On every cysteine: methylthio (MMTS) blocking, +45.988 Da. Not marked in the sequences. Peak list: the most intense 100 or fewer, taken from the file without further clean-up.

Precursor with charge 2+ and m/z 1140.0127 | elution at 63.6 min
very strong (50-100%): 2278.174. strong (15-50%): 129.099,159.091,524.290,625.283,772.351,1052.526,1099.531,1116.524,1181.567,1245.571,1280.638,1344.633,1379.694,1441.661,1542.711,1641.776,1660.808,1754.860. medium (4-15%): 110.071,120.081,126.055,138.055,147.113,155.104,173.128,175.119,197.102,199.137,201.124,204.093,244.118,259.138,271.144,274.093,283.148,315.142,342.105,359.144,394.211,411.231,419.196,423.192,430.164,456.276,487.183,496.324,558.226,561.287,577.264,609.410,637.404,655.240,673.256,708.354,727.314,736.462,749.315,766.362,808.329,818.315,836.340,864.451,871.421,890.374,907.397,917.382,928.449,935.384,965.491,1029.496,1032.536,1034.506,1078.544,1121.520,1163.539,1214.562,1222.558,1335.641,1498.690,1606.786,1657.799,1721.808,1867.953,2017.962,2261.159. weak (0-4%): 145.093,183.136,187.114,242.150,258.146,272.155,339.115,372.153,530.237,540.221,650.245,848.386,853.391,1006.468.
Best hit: WGDAGADYVVESTGVFTTM[+15.9949]EK
Reliability: 99%
Explained intensity: 35%
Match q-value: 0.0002
Residues whose order the peaks leave open: W1-A4, G5-A6, Y8-V9, M19-E20
Interpreted peaks:
120.081 → F immonium
147.113 → y1
159.091 → W immonium
258.146 → y2-18
423.192 → y3
430.164 → b4
530.237 → a6
540.221 → b6-18
558.226 → b6
561.287 → y5-64
625.283 → y5
655.240 → b7-18
673.256 → b7
708.354 → y6-64
772.351 → y6
818.315 → b8-18
864.451 → y8-64
871.421 → y7
907.397 → a9
917.382 → b9-18
928.449 → y8
935.384 → b9
965.491 → y9-64
1029.496 → y9
1052.526 → y10-64
1116.524 → y10
1181.567 → y11-64
1245.571 → y11
1280.638 → y12-64
1344.633 → y12
1606.786 → y14
1657.799 → y15-64
1721.808 → y15

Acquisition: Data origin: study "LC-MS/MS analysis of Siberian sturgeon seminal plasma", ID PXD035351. Source species: Acipenser baerii. Sample conditions: material: seminal plasma; treatment: LH-RH injection. The proteins underwent trypsin digestion. For these measurements the instrument was Orbitrap Exploris 480.